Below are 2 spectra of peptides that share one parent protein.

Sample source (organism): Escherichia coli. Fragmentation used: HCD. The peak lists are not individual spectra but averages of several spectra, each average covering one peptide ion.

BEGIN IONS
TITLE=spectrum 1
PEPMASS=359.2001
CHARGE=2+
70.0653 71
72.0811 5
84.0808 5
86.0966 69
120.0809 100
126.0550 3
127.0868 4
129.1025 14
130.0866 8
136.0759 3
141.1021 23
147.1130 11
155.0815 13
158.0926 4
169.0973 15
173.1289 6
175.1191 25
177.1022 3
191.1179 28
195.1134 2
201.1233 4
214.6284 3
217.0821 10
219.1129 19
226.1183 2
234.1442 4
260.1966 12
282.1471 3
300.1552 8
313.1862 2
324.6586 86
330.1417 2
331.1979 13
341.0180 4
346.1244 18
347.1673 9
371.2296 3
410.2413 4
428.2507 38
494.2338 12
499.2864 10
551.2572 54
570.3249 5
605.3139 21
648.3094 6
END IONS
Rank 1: FAAPPSK
Confidence: 0.99
Next best: -
Annotation: {"120.0809": "imm. F", "70.0653": "imm. P", "428.2507": "y4", "191.1179": "a2", "141.1021": "AP-CO internal", "219.1129": "b2", "169.0973": "AP internal", "129.1025": "y1-H2O", "331.1979": "y3", "147.1130": "y1", "499.2864": "y5", "130.0866": "y1-NH3", "570.3249": "y6", "84.0808": "imm. K-NH3", "234.1442": "y2", "410.2413": "y4-H2O", "214.6284": "y4^2", "282.1471": "PPS internal", "195.1134": "PP internal", "313.1862": "y3-H2O"}

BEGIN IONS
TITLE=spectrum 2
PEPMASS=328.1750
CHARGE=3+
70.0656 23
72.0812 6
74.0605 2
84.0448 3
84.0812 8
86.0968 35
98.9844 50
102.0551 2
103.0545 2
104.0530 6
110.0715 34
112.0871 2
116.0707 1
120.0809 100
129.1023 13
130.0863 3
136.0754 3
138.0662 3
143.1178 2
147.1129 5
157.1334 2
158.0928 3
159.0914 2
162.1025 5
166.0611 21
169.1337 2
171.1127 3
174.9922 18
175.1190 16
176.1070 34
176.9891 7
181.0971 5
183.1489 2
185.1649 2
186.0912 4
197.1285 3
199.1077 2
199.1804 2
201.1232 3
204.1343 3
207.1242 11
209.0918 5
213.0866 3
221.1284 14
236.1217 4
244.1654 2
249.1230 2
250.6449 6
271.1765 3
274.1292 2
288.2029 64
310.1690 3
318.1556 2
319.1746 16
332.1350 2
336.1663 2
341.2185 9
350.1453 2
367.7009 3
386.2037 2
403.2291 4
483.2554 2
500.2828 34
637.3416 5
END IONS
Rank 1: FTPHPDLR
Confidence: 0.99
Next best: -
Annotation: {"120.0809": "imm. F", "288.2029": "y2", "86.0968": "imm. L/I", "500.2828": "y4", "110.0715": "imm. H", "70.0656": "imm. P", "319.1746": "y5^2", "175.1190": "y1", "221.1284": "a2", "250.6449": "y4^2", "181.0971": "TP-H2O internal", "637.3416": "y5", "403.2291": "y3", "158.0928": "y1-NH3", "171.1127": "TP-CO internal", "271.1765": "y2-NH3", "310.1690": "y5-H2O^2", "213.0866": "PD internal", "367.7009": "y6^2", "74.0605": "imm. T", "318.1556": "TPH-H2O internal", "249.1230": "b2", "350.1453": "HPD internal", "483.2554": "y4-NH3", "386.2037": "y3-NH3", "112.0871": "imm. R-NH3", "199.1077": "TP internal", "336.1663": "TPH internal"}

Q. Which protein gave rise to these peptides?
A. Glutarate 2-hydroxylase (glaH, P76621).

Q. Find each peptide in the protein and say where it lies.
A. FAAPPSK (214-220), FTPHPDLR (297-304).

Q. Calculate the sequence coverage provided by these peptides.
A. 15/325 residues (5%).